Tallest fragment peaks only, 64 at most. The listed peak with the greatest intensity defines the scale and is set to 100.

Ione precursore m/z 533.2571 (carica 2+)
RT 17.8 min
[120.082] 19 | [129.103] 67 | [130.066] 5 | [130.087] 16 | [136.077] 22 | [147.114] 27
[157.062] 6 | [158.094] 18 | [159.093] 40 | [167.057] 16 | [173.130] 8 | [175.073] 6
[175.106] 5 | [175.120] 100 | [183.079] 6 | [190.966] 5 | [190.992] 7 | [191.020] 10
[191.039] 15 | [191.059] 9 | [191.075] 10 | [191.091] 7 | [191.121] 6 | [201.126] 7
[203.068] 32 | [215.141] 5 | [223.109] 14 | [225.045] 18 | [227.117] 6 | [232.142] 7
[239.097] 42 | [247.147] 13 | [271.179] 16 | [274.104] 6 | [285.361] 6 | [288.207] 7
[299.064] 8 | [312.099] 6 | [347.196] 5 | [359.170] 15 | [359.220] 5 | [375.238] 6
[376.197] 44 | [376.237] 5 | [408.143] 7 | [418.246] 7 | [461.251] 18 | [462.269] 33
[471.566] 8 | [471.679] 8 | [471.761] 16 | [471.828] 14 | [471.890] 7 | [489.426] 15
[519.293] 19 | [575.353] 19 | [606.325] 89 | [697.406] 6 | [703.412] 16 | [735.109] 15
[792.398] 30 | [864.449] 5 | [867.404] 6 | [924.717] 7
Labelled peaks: y1-NH3 158.094 | W immonium 159.093 | a2 175.073 | y1 175.120 | b2 203.068 | b3 274.104 | y4 418.246 | y5 519.293 | y6 606.325 | y7 792.398
Candidate peptides:
  SDAWSTTAAR 99%
Mods: none
Mass error: +10.3 ppm
Explained intensity: 33%
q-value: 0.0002
Protein match: Regulator of telomere elongation helicase 1 (RTEL1, Q9NZ71)
Location: 438-447
Protein's organism: Homo sapiens
Residues whose order the peaks leave open: S1-D2, T7-A9

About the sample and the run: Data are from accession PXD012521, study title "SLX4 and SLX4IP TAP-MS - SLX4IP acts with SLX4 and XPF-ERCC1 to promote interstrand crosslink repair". Sample species: Homo sapiens. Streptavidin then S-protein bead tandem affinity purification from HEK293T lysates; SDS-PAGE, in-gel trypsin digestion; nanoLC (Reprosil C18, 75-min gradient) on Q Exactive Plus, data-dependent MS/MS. Experimental condition: strain: HEK293T; material: cells; treatment: untreated; extract: tandem affinity purification (streptavidin and S-protein beads). The digest was prepared with trypsin. Fragmentation was done with HCD.